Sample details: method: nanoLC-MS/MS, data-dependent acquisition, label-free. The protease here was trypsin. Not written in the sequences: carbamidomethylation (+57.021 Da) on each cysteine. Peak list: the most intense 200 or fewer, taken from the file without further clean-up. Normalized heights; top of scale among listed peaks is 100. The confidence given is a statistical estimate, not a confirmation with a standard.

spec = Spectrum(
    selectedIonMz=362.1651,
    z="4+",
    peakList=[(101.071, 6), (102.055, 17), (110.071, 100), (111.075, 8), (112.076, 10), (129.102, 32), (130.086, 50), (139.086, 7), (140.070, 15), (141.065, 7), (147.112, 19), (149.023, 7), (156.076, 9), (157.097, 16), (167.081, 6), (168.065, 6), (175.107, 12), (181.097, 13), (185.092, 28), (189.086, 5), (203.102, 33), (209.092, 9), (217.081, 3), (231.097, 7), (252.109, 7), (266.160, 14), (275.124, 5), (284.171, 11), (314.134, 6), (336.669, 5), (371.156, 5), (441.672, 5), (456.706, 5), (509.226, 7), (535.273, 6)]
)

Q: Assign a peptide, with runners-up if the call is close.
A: TTEPSEEHNHHK
Assignment confidence: 0.99

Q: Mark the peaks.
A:
m/z 147.112: y1
m/z 284.171: y2
m/z 535.273: y4
m/z 336.669: y5 2+
m/z 509.226: y8 2+
m/z 203.102: b2
m/z 129.102: y1-H2O
m/z 130.086: y1-NH3
m/z 266.160: y2-H2O
m/z 456.706: y7-H2O 2+
m/z 185.092: b2-H2O
m/z 314.134: b3-H2O
m/z 175.107: a2
m/z 189.086: internal SE-CO
m/z 217.081: internal SE
m/z 231.097: internal TE
m/z 252.109: internal HN
m/z 275.124: internal HH
m/z 102.055: Imm-E
m/z 110.071: Imm-H
m/z 111.075: Imm-H isotope

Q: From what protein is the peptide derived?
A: Selenoprotein P (Selenop, P25236), residues 197 to 208.

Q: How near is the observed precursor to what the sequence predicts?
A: Compared with the calculated m/z (362.1656), the error amounts to -1.3 ppm.

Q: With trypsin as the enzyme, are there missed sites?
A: No site was missed.